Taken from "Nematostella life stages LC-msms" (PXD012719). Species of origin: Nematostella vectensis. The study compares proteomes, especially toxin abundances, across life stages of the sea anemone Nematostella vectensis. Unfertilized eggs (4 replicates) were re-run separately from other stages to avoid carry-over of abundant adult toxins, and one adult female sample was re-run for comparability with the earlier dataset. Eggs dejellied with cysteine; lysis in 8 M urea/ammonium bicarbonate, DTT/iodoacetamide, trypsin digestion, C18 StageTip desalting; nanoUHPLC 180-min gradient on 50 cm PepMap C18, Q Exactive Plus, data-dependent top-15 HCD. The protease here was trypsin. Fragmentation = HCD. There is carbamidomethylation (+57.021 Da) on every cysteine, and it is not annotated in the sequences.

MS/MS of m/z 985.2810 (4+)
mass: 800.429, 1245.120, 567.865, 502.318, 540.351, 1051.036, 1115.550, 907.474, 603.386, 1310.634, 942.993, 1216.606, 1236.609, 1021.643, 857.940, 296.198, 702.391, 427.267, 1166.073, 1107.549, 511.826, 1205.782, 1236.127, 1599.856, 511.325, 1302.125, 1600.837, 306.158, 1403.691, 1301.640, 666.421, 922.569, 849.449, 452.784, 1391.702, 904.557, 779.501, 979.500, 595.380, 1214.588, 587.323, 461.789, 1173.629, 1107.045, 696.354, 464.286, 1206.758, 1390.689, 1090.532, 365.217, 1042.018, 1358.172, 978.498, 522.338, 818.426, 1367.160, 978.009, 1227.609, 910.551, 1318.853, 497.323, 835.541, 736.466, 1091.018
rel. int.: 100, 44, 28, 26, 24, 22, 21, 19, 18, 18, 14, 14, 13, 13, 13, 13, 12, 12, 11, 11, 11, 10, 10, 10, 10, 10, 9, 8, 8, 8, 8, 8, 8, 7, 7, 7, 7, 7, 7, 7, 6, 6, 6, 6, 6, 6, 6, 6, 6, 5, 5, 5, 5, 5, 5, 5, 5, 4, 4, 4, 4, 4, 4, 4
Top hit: LANKIPVVSVIAIMGTTEESAVDPLTDILELRNEMR
Match probability: 99%
PTMs: none | Chemical formula: C171H293N45O56S2 | Calculated mass: 3937.0904 Da | Error: +1.1 ppm | Backbone bonds with an ion: 21 of 35 | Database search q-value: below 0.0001 | Order not fixed by the main ion series: L1-K4, P6-V7, E19-S20, P24-D27, I28-E30, L31-E34, M35-R36
What each peak is:
296.20 → int. PVV
306.16 → y2
427.27 → b4
452.78 → b9-H2O++
461.79 → b9++
502.32 → b10-H2O++
511.33 → b10++
511.83 → b10++ isotope
522.34 → b5-H2O
540.35 → b5
567.87 → b11++
587.32 → y9++
595.38 → int. PVVSVI
603.39 → b12++
736.47 → b7
800.43 → y13++
818.43 → y6
835.54 → b8
857.94 → y14++
904.56 → b9-H2O
907.47 → y15++
922.57 → b9
942.99 → y16++
978.01 → y17-NH3++
1021.64 → b10
1042.02 → y18-H2O++
1051.04 → y18++
1107.05 → y19-NH3++
1107.55 → y19-NH3++ isotope
1115.55 → y19++
1166.07 → y20++
1173.63 → y9
1205.78 → b12
1216.61 → y21++
1236.13 → y22-H2O++
1236.61 → y22-NH3++
1245.12 → y22++
1301.64 → y23-H2O++
1302.13 → y23-NH3++
1310.63 → y23++
1318.85 → b13
1358.17 → y24-H2O++
1367.16 → y24++
1599.86 → y13